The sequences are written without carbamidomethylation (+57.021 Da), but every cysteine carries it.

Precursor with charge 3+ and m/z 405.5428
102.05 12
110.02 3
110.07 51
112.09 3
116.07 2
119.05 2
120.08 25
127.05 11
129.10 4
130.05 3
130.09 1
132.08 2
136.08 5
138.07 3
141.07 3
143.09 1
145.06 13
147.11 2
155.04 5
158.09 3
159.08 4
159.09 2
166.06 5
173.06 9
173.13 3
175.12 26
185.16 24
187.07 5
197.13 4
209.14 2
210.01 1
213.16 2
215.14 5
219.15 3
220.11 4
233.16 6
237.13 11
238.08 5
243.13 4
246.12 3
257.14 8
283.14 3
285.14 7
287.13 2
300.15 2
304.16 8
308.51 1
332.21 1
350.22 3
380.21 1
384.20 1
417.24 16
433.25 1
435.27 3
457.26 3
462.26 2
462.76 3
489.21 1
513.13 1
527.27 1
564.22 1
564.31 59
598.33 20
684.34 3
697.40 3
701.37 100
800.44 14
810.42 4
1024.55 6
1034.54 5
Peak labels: 701.37 (y5), 564.31 (y4), 110.07 (imm(H)), 175.12 (y1), 120.08 (imm(F)), 185.16 (internal LV-CO), 417.24 (y3), 800.44 (y6), 145.06 (a2), 102.05 (imm(E)), 237.13 (internal VH), 173.06 (b2), 304.16 (y2), 257.14 (internal HF-CO), 285.14 (internal HF), 1024.55 (y8-H2O), 155.04 (b2-H2O), 215.14 (internal EL-CO), 187.07 (internal GE), 159.08 (internal GE-CO), 243.13 (internal EL), 457.26 (y7²⁺), 112.09 (imm(R-NH3)), 158.09 (y1-NH3), 684.34 (y5-NH3), 350.22 (internal LVH), 209.14 (internal VH-CO), 287.13 (y2-NH3), 300.15 (internal GEL), 213.16 (internal LV), 384.20 (internal VHF)
Peptide matches:
- DGELVHFIER (confidence 99%)
Precursor error: -2.1 ppm
Share of listed intensity explained: 77%
Bond coverage: 8 of 9
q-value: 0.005

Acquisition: The digestion used trypsin. For these measurements the instrument was Q Exactive. Where isotope peaks gave a fragment's charge, it was converted to its singly charged m/z.